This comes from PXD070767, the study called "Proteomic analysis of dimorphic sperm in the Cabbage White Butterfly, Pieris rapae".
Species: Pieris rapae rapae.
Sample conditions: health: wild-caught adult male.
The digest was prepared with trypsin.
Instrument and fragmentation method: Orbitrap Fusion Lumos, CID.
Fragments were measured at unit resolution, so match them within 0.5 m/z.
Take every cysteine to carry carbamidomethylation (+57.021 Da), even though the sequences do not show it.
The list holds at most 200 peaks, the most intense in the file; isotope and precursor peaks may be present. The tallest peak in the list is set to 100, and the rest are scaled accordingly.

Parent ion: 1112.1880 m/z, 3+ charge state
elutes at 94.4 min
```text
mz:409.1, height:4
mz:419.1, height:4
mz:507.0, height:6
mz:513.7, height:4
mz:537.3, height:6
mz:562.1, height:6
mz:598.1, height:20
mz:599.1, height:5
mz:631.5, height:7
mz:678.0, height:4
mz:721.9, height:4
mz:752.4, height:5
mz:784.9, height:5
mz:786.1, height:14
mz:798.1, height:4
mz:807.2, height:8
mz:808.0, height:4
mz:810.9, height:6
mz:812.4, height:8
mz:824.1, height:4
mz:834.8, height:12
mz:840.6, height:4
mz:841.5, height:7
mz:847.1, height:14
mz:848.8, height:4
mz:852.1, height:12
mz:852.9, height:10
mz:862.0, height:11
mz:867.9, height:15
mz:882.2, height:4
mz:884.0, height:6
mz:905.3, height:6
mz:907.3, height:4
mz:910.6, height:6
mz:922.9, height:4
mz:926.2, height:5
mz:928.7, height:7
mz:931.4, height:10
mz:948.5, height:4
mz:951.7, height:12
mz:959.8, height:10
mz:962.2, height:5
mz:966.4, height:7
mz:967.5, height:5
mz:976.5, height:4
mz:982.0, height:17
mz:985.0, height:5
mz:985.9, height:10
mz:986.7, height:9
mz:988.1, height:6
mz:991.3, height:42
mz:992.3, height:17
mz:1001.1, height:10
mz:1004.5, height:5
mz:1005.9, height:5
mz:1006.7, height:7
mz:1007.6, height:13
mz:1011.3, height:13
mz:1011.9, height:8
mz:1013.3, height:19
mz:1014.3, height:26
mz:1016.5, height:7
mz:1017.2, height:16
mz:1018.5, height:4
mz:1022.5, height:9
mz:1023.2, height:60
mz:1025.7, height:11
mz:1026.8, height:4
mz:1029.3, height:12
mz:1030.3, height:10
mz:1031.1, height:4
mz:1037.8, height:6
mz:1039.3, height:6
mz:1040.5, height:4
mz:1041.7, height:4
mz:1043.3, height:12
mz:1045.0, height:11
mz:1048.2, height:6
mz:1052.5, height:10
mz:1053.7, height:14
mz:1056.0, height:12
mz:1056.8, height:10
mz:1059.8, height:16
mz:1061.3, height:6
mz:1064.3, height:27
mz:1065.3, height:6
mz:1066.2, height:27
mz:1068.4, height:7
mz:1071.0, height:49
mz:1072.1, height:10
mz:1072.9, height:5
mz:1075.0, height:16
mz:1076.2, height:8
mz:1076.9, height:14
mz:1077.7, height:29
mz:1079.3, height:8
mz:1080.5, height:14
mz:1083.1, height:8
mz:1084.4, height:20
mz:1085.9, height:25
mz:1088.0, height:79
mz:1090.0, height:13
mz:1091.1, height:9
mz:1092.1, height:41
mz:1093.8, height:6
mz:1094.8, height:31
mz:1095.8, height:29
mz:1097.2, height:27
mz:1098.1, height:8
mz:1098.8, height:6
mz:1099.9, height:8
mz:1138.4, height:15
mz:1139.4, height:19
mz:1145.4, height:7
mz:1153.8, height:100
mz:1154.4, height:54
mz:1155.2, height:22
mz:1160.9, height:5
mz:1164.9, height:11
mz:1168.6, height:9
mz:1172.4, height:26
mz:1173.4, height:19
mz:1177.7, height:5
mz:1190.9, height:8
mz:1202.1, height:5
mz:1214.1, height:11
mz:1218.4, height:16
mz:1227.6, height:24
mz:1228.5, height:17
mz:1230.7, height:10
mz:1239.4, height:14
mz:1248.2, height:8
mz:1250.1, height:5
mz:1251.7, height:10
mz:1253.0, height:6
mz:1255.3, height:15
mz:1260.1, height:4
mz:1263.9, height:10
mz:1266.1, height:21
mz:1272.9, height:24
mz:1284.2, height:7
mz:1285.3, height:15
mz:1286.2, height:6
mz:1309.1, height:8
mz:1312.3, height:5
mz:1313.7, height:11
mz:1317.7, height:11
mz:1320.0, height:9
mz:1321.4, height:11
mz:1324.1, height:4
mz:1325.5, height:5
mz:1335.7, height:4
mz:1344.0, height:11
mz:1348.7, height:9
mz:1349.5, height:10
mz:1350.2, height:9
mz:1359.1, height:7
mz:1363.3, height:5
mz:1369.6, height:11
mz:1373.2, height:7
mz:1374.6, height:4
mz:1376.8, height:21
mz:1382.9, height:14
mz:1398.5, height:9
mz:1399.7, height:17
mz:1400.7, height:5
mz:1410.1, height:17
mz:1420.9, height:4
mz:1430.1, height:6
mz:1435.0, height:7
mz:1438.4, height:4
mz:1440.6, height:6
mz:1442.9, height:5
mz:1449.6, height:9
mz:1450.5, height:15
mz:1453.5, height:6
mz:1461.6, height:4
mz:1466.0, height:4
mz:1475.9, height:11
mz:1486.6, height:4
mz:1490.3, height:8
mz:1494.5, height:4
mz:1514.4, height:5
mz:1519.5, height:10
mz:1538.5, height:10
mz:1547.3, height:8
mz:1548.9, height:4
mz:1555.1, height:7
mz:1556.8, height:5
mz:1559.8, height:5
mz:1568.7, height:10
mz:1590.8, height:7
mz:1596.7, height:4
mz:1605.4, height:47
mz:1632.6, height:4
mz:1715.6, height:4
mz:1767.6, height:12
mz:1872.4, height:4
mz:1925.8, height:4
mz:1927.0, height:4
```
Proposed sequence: TSASEYGWFPPGYHSVPSVFFPAGQTFTNR
How sure: 90%
Modifications: none | Theoretical neutral mass: 3333.5520 Da | Matched intensity: 13% | Backbone bonds with an ion: 9 of 29 | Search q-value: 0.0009
Labelled peaks: 537.3 -> y4 | 834.8 -> b15^2+ or y15^2+ | 884.0 -> b16^2+ | 991.3 -> y9 | 992.3 -> y9 M+1 | 1025.7 -> b19^2+ | 1029.3 -> b9 | 1138.4 -> y10 | 1153.8 -> y21^2+ | 1172.4 -> b21^2+ | 1285.3 -> b24^2+ | 1348.7 -> y24^2+ | 1399.7 -> b26^2+ | 1538.5 -> y27^2+ | 1568.7 -> y14